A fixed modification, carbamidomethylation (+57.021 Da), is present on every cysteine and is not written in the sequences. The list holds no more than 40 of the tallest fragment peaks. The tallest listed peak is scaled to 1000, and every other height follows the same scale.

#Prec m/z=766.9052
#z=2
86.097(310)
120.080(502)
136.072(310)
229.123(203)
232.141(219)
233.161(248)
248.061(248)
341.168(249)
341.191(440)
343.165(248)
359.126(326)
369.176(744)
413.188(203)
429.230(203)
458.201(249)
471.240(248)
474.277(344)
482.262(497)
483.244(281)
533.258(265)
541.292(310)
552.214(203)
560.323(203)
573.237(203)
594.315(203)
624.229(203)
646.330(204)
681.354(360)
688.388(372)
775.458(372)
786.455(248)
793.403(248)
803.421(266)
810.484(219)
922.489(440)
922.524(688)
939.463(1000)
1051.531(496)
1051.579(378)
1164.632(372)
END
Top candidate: [Gln->pyro-Glu]-QGSLIEFSTILEGR (prob. 0.90)
Protein match: Wolframin (WFS1, O76024)
Taxon: Homo sapiens
Measured neutral mass: 1531.796 Da
Residues whose order the peaks leave open: Q1-L4, F7-S8, T9-E12, G13-R14
Ions assigned: imm(L/I) at 86.097; imm(F) at 120.080; y2 at 232.141; b4 at 369.176; b5 at 482.262; y6 at 688.388; y8 at 922.489; y9 at 1051.531; y10 at 1164.632

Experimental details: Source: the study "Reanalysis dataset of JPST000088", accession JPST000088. The sample analysed here came from Homo sapiens. The peptides come from proteins digested with trypsin. Data acquired on TripleTOF 5600.